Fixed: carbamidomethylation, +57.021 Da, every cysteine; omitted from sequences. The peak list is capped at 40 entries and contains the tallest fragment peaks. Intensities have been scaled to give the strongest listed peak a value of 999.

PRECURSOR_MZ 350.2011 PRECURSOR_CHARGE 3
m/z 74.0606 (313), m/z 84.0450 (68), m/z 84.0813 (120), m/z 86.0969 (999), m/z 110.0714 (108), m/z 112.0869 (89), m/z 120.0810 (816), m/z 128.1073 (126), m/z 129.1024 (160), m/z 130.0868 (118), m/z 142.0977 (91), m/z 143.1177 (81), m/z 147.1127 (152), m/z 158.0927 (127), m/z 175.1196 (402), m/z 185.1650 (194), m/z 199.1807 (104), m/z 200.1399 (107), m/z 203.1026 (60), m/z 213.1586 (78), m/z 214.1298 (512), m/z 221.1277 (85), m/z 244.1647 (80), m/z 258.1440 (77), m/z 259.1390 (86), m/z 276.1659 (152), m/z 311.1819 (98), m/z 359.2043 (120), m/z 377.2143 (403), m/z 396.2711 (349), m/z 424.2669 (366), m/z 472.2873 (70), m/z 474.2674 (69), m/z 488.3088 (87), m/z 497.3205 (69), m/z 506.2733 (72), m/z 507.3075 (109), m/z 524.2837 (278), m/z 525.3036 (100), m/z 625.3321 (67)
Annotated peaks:
- 175.12: y1
- 276.17: y2
- 377.21: y3
- 524.28: y4
- 625.33: y5
- 214.13: b2
- 311.18: b3
- 424.27: b4
- 158.09: y1-NH3
- 259.14: y2-NH3
- 359.20: y3-H2O
- 506.27: y4-H2O
- 507.31: b5-H2O
- 396.27: a4
- 203.10: TT internal
- 74.06: imm T
- 86.10: imm L/I
- 112.09: imm R-NH3
- 120.08: imm F
Peptide call: RGPLTFTTR, probability 99%
Modified residues: none | Elemental formula: C46H77N15O13 | Error: -1.0 ppm | Share of listed intensity explained: 72% | Bonds covered: 7 of 8 | Species: Homo sapiens | Observed mass: 1047.581 Da

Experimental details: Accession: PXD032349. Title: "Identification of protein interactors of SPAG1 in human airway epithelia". Sample source (organism): Homo sapiens. Digestion protease: trypsin. Fragment spectra were generated by HCD and measured on Q Exactive HF.